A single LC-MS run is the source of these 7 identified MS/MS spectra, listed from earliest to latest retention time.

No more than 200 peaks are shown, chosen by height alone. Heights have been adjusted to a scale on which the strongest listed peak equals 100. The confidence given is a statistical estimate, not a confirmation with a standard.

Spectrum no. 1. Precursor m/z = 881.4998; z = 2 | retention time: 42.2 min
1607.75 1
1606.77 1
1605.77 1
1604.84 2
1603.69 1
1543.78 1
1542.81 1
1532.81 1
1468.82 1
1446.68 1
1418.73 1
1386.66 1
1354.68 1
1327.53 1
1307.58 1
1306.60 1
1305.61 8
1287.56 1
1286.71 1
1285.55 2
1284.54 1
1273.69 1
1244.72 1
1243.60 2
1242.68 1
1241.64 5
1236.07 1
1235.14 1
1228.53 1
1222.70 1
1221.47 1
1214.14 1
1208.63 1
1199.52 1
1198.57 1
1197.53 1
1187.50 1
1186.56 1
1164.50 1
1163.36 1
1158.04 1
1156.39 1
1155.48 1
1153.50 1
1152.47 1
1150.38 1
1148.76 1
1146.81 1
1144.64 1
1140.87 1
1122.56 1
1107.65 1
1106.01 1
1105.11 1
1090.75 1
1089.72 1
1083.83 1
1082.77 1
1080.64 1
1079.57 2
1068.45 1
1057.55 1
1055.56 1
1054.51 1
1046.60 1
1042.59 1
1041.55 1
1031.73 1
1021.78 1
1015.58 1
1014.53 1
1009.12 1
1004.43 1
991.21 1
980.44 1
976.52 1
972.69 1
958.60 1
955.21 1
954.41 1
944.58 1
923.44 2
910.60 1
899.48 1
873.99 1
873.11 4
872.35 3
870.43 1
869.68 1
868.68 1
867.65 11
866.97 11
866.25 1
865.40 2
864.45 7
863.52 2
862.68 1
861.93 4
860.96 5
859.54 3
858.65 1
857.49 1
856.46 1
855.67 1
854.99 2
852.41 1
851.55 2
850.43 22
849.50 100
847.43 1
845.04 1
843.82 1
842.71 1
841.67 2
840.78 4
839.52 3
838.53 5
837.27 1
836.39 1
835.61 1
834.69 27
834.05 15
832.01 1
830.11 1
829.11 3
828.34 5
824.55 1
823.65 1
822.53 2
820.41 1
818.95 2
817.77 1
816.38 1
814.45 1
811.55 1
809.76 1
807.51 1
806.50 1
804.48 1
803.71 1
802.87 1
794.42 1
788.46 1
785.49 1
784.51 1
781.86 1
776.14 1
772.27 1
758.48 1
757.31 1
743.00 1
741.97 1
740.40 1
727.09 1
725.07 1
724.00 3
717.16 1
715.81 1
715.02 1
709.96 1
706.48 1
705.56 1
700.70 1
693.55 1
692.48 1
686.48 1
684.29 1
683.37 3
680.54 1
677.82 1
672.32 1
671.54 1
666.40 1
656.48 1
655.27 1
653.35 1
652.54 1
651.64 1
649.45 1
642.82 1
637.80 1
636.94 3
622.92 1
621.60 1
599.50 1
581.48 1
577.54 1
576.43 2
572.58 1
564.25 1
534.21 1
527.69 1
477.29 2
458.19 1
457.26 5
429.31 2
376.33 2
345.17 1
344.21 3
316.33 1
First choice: (+229.16)-NLPEGVAM(+15.99)EVTK(+229.16), probability 0.99
Intensity explained: 8%; Protein: Small ribosomal subunit protein uS10m (Mrps10, Q80ZK0); Residues: 122-133; Species: Mus musculus; Observed mass: 1760.985 Da; Order taken from the database: P3-E4, G5-T11
Fragment assignments:
m/z 1305.61: y10+
m/z 457.26: b2+
m/z 872.35: prec-H2O++
m/z 683.37: b4+
m/z 344.21: b1+
m/z 1079.57: y8+
m/z 376.33: y1+
m/z 1306.60: y10+ isotope
m/z 458.19: b2+ isotope
m/z 1080.64: y8+ isotope
m/z 684.29: b4+ isotope

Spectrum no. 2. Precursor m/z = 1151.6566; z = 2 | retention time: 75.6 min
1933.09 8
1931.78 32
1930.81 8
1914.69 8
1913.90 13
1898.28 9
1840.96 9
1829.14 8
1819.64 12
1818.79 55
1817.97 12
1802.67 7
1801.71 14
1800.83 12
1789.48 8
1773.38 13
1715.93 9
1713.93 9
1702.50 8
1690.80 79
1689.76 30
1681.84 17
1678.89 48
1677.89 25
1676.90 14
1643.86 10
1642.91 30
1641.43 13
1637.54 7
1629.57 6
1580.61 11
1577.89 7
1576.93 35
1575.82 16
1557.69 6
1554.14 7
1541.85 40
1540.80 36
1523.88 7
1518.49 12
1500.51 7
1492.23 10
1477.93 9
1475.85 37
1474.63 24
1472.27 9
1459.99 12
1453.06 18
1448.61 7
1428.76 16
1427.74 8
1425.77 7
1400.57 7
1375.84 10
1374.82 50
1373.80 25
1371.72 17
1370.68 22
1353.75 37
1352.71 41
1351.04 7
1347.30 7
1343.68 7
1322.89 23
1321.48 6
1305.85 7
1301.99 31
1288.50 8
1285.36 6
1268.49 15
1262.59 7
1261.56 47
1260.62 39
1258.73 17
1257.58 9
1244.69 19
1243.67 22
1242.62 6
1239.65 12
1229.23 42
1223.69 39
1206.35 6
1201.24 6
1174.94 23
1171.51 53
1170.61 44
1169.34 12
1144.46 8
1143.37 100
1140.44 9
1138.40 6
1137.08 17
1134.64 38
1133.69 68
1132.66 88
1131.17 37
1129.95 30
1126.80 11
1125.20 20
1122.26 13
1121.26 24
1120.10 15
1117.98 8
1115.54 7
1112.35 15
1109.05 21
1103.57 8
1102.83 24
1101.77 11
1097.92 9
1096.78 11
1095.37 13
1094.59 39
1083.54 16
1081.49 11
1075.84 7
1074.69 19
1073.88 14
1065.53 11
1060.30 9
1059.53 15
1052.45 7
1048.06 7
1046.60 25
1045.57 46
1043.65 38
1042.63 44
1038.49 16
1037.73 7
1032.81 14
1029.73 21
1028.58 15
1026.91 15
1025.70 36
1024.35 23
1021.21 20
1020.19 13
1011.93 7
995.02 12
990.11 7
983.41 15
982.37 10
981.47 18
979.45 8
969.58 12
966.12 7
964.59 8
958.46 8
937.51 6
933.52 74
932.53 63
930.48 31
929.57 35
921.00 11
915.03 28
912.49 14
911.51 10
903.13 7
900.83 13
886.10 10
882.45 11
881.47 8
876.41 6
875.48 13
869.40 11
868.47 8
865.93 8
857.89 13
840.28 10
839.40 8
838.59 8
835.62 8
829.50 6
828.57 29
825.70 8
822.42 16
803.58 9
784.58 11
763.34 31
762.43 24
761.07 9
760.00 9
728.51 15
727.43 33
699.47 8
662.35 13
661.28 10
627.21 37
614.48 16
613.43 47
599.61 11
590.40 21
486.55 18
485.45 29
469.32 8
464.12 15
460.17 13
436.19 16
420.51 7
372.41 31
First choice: (+229.16)-AALQNTTLQSLGLTGGSATIR, probability 0.99
Intensity explained: 27%; Protein: Tether containing UBX domain for GLUT4 (Aspscr1, Q8VBT9); Residues: 149-169; Species: Mus musculus; Observed mass: 2301.299 Da; Order taken from the database: A1-A2, G15-S17, A18-R21
Fragment assignments:
m/z 1132.66: y12+
m/z 1133.69: y12+ isotope
m/z 932.53: y10+
m/z 613.43: b4+
m/z 1045.57: y11+
m/z 1042.63: b8+
m/z 1170.61: b9+
m/z 1541.85: b13+ isotope
m/z 1260.62: y13+
m/z 1540.80: b13+
m/z 929.57: b7+
m/z 727.43: b5+
m/z 372.41: b2+
m/z 1689.76: y17+
m/z 828.57: b6+
m/z 485.45: b3+
m/z 1046.60: y11+ isotope
m/z 1373.80: y14+
m/z 762.43: y8+
m/z 1243.67: y13-NH3+
m/z 1244.69: y13-NH3+ isotope
m/z 614.48: b4+ isotope
m/z 1575.82: y16+
m/z 728.51: b5+ isotope
m/z 1028.58: y11-NH3+
m/z 912.49: b7-NH3+
m/z 875.48: y9+
m/z 460.17: y4+
m/z 1817.97: y18+
m/z 661.28: y7+
m/z 911.51: b7-H2O+
m/z 699.47: a5+
m/z 1427.74: b12+
m/z 1115.54: y12-NH3+
m/z 1523.88: b13-NH3+
m/z 966.12: y19++
m/z 829.50: b6+ isotope
m/z 876.41: y9+ isotope
m/z 1242.62: y13-H2O+

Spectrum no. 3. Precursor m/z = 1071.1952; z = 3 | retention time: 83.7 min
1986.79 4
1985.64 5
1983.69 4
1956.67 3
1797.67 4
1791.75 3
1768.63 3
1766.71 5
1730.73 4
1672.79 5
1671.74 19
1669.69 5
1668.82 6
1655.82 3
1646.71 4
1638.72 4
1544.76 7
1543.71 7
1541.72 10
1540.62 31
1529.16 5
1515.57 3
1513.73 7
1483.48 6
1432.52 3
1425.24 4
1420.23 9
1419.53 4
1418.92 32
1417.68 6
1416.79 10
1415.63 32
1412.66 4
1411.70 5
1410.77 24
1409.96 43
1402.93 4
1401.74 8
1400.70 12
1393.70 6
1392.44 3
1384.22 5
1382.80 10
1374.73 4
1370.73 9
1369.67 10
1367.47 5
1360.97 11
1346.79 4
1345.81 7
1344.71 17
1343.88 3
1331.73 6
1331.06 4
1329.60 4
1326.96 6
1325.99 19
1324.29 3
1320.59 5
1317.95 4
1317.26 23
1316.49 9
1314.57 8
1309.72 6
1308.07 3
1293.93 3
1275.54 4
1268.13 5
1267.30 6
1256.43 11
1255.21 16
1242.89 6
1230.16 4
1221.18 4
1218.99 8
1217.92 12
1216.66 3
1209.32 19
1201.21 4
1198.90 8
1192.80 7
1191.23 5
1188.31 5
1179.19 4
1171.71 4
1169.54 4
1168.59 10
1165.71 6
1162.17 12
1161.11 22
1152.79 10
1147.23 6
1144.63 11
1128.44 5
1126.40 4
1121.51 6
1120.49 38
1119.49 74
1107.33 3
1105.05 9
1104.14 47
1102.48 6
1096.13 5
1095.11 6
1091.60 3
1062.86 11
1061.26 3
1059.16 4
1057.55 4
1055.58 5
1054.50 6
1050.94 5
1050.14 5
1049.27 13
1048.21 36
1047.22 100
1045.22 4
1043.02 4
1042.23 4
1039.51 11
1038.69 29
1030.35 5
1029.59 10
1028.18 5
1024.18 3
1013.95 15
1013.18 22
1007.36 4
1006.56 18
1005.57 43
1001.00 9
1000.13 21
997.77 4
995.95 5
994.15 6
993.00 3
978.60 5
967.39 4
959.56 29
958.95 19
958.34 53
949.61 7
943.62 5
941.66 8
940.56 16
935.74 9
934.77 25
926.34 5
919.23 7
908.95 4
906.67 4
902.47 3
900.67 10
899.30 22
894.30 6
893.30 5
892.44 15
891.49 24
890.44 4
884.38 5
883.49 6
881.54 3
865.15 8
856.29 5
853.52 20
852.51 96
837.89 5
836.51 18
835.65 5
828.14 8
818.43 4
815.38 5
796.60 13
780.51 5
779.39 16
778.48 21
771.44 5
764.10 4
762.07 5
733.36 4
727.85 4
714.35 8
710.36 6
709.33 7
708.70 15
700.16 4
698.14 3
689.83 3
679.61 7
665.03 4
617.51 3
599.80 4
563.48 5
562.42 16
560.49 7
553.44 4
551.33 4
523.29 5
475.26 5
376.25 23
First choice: (+229.16)-SSFQVLNNPQAQQGC(+125.05)SC(+125.05)GSSFSVK(+229.16), probability 0.99
Intensity explained: 41%; Protein: Iron-sulfur cluster assembly 2 homolog, mitochondrial (Isca2, Q9DCB8); Residues: 130-153; Species: Mus musculus; Observed mass: 3210.564 Da; Order taken from the database: S1-F3, Q4-V5, G14-S16
Fragment assignments:
m/z 1047.22: y16++
m/z 1119.49: b8+
m/z 1104.14: y17++
m/z 1409.96: b23-H2O++
m/z 1005.57: b7+
m/z 1120.49: b8+ isotope
m/z 1418.92: b23++
m/z 1415.63: b11+
m/z 1540.62: y11+
m/z 934.77: y14++
m/z 891.49: b6+
m/z 376.25: y1+
m/z 899.30: y13++
m/z 1161.11: y18++
m/z 778.48: b5+ or y5-H2O+
m/z 1671.74: b13+
m/z 1325.99: b21++
m/z 1006.56: b7+ isotope
m/z 836.51: b13++
m/z 1344.71: b10+
m/z 940.56: y7+
m/z 562.42: y3+
m/z 892.44: b6+ isotope
m/z 796.60: y5+
m/z 1217.92: y19++
m/z 1416.79: b11+ isotope
m/z 1168.59: y8+
m/z 1541.72: y11+ isotope
m/z 941.66: y7+ isotope
m/z 1345.81: b10+ isotope
m/z 1544.76: b12+ isotope
m/z 1543.71: b12+
m/z 709.33: y4+
m/z 883.49: y6+
m/z 1668.82: y12+
m/z 1669.69: y12+ isotope
m/z 475.26: y2+
m/z 523.29: a3+
m/z 563.48: y3+ isotope
m/z 1672.79: b13+ isotope
m/z 1169.54: y8+ isotope
m/z 551.33: b3+
m/z 1216.66: b9+

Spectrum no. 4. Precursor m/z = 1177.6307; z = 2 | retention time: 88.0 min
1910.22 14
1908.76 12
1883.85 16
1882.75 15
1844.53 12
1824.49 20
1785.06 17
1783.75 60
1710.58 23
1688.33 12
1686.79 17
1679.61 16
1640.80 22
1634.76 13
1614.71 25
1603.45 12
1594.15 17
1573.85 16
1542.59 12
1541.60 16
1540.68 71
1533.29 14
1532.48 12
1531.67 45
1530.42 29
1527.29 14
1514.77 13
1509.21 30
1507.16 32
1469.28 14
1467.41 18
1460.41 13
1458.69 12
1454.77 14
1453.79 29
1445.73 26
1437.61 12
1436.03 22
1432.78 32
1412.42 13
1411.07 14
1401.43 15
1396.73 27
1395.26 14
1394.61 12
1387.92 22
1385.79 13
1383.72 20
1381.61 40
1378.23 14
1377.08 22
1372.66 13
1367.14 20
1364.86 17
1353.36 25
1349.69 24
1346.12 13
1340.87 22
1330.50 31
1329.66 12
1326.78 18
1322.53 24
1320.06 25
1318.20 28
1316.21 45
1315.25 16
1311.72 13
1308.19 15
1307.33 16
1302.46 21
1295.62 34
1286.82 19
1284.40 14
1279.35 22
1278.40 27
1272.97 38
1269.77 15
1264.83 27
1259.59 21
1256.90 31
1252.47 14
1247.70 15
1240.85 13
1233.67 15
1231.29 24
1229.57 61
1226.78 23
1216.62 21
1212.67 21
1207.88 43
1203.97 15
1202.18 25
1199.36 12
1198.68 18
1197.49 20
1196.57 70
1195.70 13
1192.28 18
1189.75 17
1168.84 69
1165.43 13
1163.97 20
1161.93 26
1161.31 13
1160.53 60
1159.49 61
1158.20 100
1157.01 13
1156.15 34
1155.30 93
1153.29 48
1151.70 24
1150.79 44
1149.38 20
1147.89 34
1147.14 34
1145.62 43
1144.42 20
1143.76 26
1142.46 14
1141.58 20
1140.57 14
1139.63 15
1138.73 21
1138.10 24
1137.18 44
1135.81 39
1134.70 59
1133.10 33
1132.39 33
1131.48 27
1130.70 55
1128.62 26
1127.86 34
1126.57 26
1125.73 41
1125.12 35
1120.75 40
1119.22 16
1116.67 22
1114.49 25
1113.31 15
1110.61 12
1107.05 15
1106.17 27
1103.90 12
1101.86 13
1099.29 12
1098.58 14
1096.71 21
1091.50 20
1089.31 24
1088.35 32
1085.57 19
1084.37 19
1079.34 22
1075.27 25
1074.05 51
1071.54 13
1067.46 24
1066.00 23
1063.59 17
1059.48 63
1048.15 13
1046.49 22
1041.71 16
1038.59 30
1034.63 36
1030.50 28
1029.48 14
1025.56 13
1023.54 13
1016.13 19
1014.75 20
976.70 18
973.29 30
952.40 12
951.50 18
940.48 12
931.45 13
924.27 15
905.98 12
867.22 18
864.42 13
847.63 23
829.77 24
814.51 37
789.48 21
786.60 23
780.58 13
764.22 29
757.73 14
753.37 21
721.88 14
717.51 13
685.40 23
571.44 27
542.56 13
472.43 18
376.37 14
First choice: (+229.16)-IEVNESGTVASSSTAFVISAR, probability 0.90
Intensity explained: 14%; Protein: Plasminogen activator inhibitor 1 (Serpine1, P22777); Residues: 349-369; Species: Mus musculus; Observed mass: 2353.247 Da; Order taken from the database: I1-V3, S6-G7, T14-R21
Fragment assignments:
m/z 1540.68: y16+
m/z 1196.57: y12+
m/z 1168.84: prec-H2O++
m/z 1059.48: b8+
m/z 1229.57: b10+
m/z 1783.75: y18+
m/z 814.51: b5+
m/z 1295.62: y13+
m/z 1038.59: y10+
m/z 1396.73: y14+
m/z 685.40: b4+
m/z 1197.49: y12+ isotope
m/z 1141.58: b9-NH3+
m/z 951.50: y9+
m/z 1541.60: y16+ isotope
m/z 1142.46: b9-NH3+ isotope
m/z 864.42: y8+
m/z 952.40: y9+ isotope
m/z 940.48: b7-H2O+

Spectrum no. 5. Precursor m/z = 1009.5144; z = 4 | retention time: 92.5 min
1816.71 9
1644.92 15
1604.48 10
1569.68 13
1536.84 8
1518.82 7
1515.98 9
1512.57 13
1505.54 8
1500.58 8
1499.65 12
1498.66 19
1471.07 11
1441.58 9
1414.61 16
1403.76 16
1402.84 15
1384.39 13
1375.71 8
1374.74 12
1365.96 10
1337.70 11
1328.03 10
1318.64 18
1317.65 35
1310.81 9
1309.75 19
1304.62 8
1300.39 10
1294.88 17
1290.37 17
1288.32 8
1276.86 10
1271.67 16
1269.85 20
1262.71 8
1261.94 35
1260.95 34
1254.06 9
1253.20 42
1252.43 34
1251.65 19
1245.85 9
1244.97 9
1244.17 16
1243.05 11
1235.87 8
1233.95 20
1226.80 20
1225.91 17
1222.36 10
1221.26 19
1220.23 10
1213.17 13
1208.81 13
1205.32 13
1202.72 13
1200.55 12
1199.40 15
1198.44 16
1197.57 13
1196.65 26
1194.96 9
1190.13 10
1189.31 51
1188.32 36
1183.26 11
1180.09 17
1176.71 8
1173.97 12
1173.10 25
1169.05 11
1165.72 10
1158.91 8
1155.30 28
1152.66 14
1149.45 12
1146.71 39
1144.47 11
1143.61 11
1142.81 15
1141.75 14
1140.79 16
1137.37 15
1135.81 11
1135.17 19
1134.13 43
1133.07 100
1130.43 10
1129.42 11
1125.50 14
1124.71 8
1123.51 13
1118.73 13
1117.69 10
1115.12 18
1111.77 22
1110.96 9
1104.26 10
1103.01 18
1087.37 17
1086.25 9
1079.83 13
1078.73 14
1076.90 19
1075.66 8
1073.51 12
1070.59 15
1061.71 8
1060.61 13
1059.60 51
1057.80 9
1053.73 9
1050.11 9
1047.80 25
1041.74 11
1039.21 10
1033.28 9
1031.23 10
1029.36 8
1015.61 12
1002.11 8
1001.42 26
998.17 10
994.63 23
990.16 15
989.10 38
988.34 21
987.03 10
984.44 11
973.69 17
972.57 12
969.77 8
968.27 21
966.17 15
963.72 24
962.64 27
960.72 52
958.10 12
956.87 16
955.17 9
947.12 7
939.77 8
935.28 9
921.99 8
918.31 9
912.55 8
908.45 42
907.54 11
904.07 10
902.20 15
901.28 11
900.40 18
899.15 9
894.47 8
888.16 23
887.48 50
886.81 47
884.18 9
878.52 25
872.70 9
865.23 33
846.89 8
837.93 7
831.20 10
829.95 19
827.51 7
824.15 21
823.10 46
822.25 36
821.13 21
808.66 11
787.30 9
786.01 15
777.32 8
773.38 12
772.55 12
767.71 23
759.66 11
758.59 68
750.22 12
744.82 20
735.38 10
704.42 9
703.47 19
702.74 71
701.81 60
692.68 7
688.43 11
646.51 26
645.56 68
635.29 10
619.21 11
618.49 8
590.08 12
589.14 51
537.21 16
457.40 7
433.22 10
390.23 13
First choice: (+229.16)-K(+229.16)LEMSELLLQQFSSQSSAAGGNEQLQHAMEER, probability 0.99
Intensity explained: 19%; Protein: Golgin subfamily A member 2 (Golga2, Q921M4); Residues: 341-372; Species: Mus musculus; Observed mass: 4034.028 Da; Order taken from the database: K1-M4, S5-E6, F12-S13, S14-S17, N22-L25, Q26-H27, A28-M29, E30-R32
Fragment assignments:
m/z 645.56: b7++
m/z 758.59: b9++
m/z 701.81: b8++
m/z 960.72: b4+
m/z 1189.31: b17-H2O++
m/z 589.14: b6++
m/z 886.81: b11++
m/z 1260.95: y23++
m/z 1196.65: y22++
m/z 1233.95: b18++
m/z 1498.66: y13+
m/z 900.40: y7+
m/z 1198.44: b17++
m/z 1403.76: b8+ isotope
m/z 1402.84: b8+
m/z 1569.68: y14+
m/z 1499.65: y13+ isotope
m/z 1015.61: y19++
m/z 901.28: y7+ isotope
m/z 433.22: y3+
m/z 635.29: y5+
m/z 1515.98: b9+
m/z 1441.58: y12+
m/z 1176.71: b6+
m/z 692.68: y11++

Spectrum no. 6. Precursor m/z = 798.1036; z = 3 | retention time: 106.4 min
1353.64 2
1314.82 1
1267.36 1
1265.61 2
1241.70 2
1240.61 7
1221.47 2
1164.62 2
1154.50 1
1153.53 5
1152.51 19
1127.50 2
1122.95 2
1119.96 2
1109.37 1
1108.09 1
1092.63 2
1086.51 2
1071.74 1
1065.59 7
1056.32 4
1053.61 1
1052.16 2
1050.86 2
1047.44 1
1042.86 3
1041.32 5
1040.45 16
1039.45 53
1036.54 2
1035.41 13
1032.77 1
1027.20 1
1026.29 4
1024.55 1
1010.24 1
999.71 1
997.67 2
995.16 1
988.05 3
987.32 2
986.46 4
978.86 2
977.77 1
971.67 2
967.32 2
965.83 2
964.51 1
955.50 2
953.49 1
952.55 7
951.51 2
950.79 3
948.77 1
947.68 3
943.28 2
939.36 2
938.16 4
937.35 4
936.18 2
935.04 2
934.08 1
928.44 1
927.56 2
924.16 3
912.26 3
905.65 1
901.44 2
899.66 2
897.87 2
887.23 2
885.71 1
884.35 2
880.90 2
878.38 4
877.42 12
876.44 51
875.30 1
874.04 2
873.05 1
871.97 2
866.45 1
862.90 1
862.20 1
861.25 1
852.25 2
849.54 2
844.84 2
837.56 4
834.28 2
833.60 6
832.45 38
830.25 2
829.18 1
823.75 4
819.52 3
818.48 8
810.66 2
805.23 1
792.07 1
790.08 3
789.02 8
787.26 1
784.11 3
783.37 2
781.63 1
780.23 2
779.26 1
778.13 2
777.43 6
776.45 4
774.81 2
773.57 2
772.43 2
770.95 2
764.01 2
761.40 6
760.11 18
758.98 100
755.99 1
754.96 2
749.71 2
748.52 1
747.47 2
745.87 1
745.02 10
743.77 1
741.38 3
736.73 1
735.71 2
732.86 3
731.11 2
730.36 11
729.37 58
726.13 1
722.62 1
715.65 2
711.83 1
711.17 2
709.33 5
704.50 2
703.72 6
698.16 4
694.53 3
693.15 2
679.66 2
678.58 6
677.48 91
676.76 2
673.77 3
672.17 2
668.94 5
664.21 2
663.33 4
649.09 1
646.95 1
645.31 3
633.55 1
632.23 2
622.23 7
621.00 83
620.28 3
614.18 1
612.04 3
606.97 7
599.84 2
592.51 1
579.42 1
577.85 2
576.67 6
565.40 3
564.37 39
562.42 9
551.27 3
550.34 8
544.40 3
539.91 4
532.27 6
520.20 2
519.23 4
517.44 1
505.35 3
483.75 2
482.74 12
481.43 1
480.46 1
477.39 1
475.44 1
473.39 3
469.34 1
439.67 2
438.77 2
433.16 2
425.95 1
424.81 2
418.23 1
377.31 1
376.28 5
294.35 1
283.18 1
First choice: (+229.16)-IHVNGVDYLIYFPITQDR, probability 0.99
Intensity explained: 56%; Protein: Small ribosomal subunit protein uS9m (Mrps9, Q9D7N3); Residues: 287-304; Species: Mus musculus; Observed mass: 2391.289 Da; Order taken from the database: I1-V6, T15-R18
Fragment assignments:
m/z 758.98: b11++
m/z 677.48: b10++
m/z 621.00: b9++
m/z 729.37: y6+
m/z 1039.45: y8+
m/z 876.44: y7+
m/z 564.37: b8++
m/z 832.45: b12++
m/z 1152.51: y9+
m/z 1040.45: y8+ isotope
m/z 482.74: b7++
m/z 877.42: y7+ isotope
m/z 730.36: y6+ isotope
m/z 1240.61: b9+
m/z 1153.53: y9+ isotope
m/z 519.23: y4+
m/z 1353.64: b10+
m/z 1265.61: y10+
m/z 772.43: y12++
m/z 1241.70: b9+ isotope
m/z 880.90: b13++

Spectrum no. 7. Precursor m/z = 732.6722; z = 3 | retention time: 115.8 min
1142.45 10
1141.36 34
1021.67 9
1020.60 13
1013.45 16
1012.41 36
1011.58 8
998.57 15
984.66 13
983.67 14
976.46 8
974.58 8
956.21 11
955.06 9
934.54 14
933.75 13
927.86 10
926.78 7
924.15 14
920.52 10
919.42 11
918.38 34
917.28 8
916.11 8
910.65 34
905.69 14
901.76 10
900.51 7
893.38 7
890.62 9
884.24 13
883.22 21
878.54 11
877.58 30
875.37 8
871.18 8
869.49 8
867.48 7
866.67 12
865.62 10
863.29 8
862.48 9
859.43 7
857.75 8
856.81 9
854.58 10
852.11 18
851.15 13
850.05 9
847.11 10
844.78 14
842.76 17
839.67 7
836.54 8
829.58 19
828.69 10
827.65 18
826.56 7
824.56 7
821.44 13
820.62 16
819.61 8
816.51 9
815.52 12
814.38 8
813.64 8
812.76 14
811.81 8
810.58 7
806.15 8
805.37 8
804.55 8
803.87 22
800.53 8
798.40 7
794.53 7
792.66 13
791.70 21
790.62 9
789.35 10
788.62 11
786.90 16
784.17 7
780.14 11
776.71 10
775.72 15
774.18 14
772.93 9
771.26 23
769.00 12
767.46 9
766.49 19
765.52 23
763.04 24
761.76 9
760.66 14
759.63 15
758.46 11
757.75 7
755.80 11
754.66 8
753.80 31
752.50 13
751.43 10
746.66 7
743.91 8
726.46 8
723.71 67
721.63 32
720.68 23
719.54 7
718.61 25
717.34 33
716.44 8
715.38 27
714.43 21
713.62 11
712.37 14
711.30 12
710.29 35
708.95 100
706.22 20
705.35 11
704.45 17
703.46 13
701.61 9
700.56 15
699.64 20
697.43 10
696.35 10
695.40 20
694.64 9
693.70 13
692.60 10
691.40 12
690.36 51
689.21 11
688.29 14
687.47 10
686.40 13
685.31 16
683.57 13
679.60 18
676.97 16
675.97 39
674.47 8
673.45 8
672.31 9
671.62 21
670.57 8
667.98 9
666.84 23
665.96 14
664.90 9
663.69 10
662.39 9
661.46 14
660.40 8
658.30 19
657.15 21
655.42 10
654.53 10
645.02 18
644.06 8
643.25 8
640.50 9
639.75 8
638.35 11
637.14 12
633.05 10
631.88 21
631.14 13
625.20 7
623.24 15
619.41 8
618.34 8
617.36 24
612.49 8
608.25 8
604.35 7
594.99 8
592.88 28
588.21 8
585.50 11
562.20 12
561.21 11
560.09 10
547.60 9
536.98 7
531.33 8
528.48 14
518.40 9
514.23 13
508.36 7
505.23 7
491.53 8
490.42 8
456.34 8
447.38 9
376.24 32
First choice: (+229.16)-LFAEC(+125.05)HEEC(+125.05)FWFR, probability 0.90
Intensity explained: 10%; Protein: OCIA domain-containing protein 1 (Ociad1, Q9CRD0); Residues: 34-46; Species: Mus musculus; Observed mass: 2194.995 Da; Order taken from the database: L1-A3, E8-R13
Fragment assignments:
m/z 690.36: b4+
m/z 1012.41: y6+
m/z 1141.36: y7+
m/z 918.38: b5+
m/z 753.80: y9++
m/z 592.88: b7++
m/z 1013.45: y6+ isotope
m/z 691.40: b4+ isotope
m/z 561.21: b3+
m/z 919.42: b5+ isotope
m/z 1142.45: y7+ isotope
m/z 639.75: y8++

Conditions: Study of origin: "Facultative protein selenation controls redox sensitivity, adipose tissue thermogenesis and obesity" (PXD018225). The sample was sourced from Mus musculus. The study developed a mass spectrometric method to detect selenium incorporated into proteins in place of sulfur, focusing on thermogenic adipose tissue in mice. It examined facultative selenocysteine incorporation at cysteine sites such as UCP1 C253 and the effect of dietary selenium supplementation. The protease used was trypsin. Fragmentation was carried out by CID, with LTQ Orbitrap Velos as the instrument. Fragment tolerance: 0.5 m/z.